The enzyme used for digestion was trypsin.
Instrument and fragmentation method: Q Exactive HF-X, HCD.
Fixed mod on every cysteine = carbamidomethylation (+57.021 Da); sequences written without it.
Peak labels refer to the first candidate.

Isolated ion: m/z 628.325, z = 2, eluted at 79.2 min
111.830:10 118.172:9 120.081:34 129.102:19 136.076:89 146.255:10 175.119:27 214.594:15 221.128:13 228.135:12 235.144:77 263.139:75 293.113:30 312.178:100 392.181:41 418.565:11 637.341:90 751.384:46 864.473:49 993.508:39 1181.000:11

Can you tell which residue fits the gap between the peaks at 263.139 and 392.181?
The separation is 129.042, consistent with glutamate (E) at residue mass 129.043.

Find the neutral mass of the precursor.
It comes to 1254.635 Da, via (m/z − 1.00728) × 2.

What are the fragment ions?
312.18 y2+, 637.34 y5+, 136.08 immonium Y, 235.14 a2+, 263.14 b2+, 864.47 y7+, 751.38 y6+, 392.18 b3+, 993.51 y8+, 293.11 internal YE, 175.12 y1+, 228.14 internal LN

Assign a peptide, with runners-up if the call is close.
1. VYELNPLDHR (high, 99%)

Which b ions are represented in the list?
b2 and b3.